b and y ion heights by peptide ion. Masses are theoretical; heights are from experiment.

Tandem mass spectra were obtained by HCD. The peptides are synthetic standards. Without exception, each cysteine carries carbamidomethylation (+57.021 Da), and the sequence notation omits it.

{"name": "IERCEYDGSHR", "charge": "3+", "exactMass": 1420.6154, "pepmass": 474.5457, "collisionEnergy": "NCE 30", "peaks": [[175.119, 0.20, "y1"], [200.109, 0.05, "y3++"], [228.619, 0.23, "y4++"], [243.134, 0.05, "b2"], [286.133, 0.06, "y5++"], [312.178, 0.11, "y2"], [344.658, 0.06, "b5++"], [367.664, 0.04, "y6++"], [399.210, 0.15, "y3"], [456.231, 0.71, "y4"], [483.703, 0.04, "b7++"], [571.258, 0.67, "y5"], [590.252, 0.33, "y9++"], [654.773, 1.00, "y10++"], [688.308, 0.49, "b5"], [734.322, 0.19, "y6"], [851.372, 0.06, "b6"]]}

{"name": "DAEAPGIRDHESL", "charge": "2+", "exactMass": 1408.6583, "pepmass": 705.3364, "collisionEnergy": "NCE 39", "peaks": [[110.071, 0.09, "imm H"], [132.102, 0.22, "y1"], [187.071, 1.00, "b2"], [219.134, 0.10, "y2"], [316.114, 0.74, "b3"], [387.151, 0.08, "b4"], [485.235, 0.06, "y4"], [512.265, 0.14, "y9++"], [531.752, 0.03, "b10++"], [547.783, 0.04, "y10++"], [600.262, 0.02, "y5"], [639.789, 0.02, "b12++"], [756.363, 0.07, "y6"], [810.410, 0.02, "b8"], [869.448, 0.03, "y7"], [925.437, 0.06, "b9"], [926.469, 0.15, "y8"], [1023.522, 0.81, "y9"], [1062.496, 0.03, "b10"], [1094.559, 0.15, "y10"], [1223.601, 0.04, "y11"]]}

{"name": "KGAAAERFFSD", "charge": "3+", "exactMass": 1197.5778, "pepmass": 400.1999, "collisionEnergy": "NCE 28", "peaks": [[134.045, 1.00, "y1"], [221.077, 0.42, "y2"], [257.161, 0.03, "b3"], [328.198, 0.15, "b4"], [342.693, 0.28, "b7++"], [399.235, 0.09, "b5"], [416.227, 0.48, "b8++"], [489.761, 0.77, "b9++"], [533.277, 0.73, "b10++"], [671.315, 0.04, "y5"], [684.379, 0.03, "b7"], [800.357, 0.04, "y6"]]}

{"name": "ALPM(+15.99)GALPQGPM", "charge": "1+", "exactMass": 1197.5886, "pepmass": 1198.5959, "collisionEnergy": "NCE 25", "peaks": [[304.133, 0.03, "y3"], [486.238, 0.10, "b5"], [529.244, 1.00, "y5"], [557.275, 0.11, "b6"], [642.328, 0.15, "y6"], [670.359, 0.36, "b7"], [770.387, 0.02, "y8"], [895.471, 0.08, "b9"], [952.492, 0.10, "b10"], [1014.475, 0.38, "y10"]]}

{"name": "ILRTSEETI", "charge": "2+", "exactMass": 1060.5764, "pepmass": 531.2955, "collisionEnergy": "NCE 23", "peaks": [[132.102, 0.45, "y1"], [227.175, 0.07, "b2"], [233.150, 0.63, "y2"], [350.703, 0.01, "b6++"], [362.192, 0.04, "y3"], [383.277, 0.08, "b3"], [415.224, 0.18, "b7++"], [465.748, 0.81, "b8++"], [484.324, 0.03, "b4"], [491.235, 0.01, "y4"], [571.356, 0.04, "b5"], [679.314, 0.03, "y6"], [700.399, 0.21, "b6"], [829.441, 1.00, "b7"], [835.416, 0.17, "y7"], [930.489, 0.94, "b8"], [948.500, 0.06, "y8"]]}

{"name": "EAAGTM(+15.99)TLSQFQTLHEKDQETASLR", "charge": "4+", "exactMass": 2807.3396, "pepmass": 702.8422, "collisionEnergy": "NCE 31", "peaks": [[175.119, 0.22, "y1"], [201.087, 0.35, "b2"], [272.124, 0.10, "b3"], [288.203, 0.05, "y2"], [375.235, 0.10, "y3"], [446.272, 0.15, "y4"], [476.248, 0.05, "y12+++"], [547.320, 0.35, "y5"], [588.796, 0.08, "y10++"], [601.639, 0.08, "y15+++"], [644.325, 0.15, "y16+++"], [657.326, 0.60, "y11++"], [673.336, 0.43, "y17+++"], [676.362, 0.25, "y6"], [711.031, 0.12, "y18+++"], [713.868, 0.25, "y12++"], [744.713, 0.15, "y19+++"], [764.392, 0.50, "y13++"], [793.725, 0.08, "y20+++"], [804.421, 0.22, "y7"], [828.421, 0.32, "y14++"], [841.055, 0.05, "b23+++"], [846.415, 0.05, "y22+++"], [901.955, 0.55, "y15++"], [919.448, 0.30, "y8"], [965.984, 0.18, "y16++"], [1009.500, 1.00, "y17++"], [1047.543, 0.20, "y9"], [1066.043, 0.25, "y18++"], [1116.566, 0.18, "y19++"], [1176.585, 0.18, "y10"], [1313.644, 0.12, "y11"], [1426.729, 0.05, "y12"]]}

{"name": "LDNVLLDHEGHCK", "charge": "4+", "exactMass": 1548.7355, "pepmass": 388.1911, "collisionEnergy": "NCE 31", "peaks": [[147.113, 0.33, "y1"], [229.118, 0.50, "b2"], [307.143, 0.80, "y2"], [343.161, 0.75, "b3"], [384.166, 1.00, "y6++"], [441.680, 0.62, "y7++"], [442.230, 0.16, "b4"], [444.202, 0.13, "y3"], [498.222, 0.98, "y8++"], [501.224, 0.46, "y4"], [554.764, 0.50, "y9++"], [604.298, 0.10, "y10++"], [630.266, 0.46, "y5"], [661.320, 0.12, "y11++"], [767.325, 0.29, "y6"], [882.352, 0.40, "y7"], [995.436, 0.10, "y8"]]}

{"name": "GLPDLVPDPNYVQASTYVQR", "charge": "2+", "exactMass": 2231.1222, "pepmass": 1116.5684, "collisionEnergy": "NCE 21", "peaks": [[175.119, 0.02, "y1"], [303.178, 0.02, "y2"], [383.193, 0.02, "b4"], [402.246, 0.03, "y3"], [496.277, 0.18, "b5"], [565.309, 0.01, "y4"], [595.345, 1.00, "b6"], [666.357, 0.01, "y5"], [692.398, 0.01, "b7"], [713.360, 0.01, "y12++"], [753.389, 0.02, "y6"], [807.425, 0.04, "b8"], [819.400, 0.25, "y14++"], [824.426, 0.02, "y7"], [868.934, 0.05, "y15++"], [925.476, 0.02, "y16++"], [952.485, 0.03, "y8"], [1031.516, 0.22, "y18++"], [1051.553, 0.02, "y9"], [1280.652, 0.01, "b12"], [1425.712, 0.09, "y12"], [1637.792, 0.53, "y14"], [1736.860, 0.03, "y15"]]}

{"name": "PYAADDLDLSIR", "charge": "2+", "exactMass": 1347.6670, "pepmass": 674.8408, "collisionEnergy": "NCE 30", "peaks": [[175.119, 0.06, "y1"], [261.123, 0.54, "b2"], [288.203, 0.03, "y2"], [332.160, 0.43, "b3"], [375.235, 0.06, "y3"], [403.198, 0.10, "b4"], [488.319, 0.20, "y4"], [518.225, 0.07, "b5"], [603.346, 0.08, "y5"], [626.314, 0.03, "y11++"], [633.251, 0.05, "b6"], [716.430, 0.17, "y6"], [831.457, 0.21, "y7"], [861.362, 0.03, "b8"], [946.484, 0.31, "y8"], [1017.521, 0.51, "y9"], [1088.558, 1.00, "y10"], [1251.622, 0.32, "y11"]]}

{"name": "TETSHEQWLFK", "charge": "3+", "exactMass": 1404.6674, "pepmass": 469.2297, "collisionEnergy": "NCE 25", "peaks": [[147.113, 0.08, "y1"], [231.098, 0.23, "b2"], [294.181, 0.11, "y2"], [407.265, 0.03, "y3"], [494.256, 0.24, "y7++"], [537.772, 0.12, "y8++"], [588.296, 1.00, "y9++"], [593.345, 0.04, "y4"], [652.817, 0.24, "y10++"], [721.403, 0.03, "y5"], [850.446, 0.06, "y6"], [987.505, 0.02, "y7"]]}

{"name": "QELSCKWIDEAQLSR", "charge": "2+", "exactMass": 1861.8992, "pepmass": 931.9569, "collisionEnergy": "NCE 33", "peaks": [[175.119, 0.17, "y1"], [258.108, 0.13, "b2"], [262.151, 0.07, "y2"], [371.193, 0.10, "b3"], [375.235, 0.05, "y3"], [458.225, 0.04, "b4"], [503.294, 0.05, "y4"], [574.331, 0.11, "y5"], [623.333, 0.05, "y10++"], [703.373, 0.33, "y6"], [746.864, 0.04, "y12++"], [803.406, 0.07, "y13++"], [818.400, 0.30, "y7"], [867.928, 0.04, "y14++"], [931.484, 1.00, "y8"], [1117.564, 0.56, "y9"], [1245.659, 0.18, "y10"], [1405.689, 0.09, "y11"], [1492.721, 0.17, "y12"], [1605.805, 0.07, "y13"]]}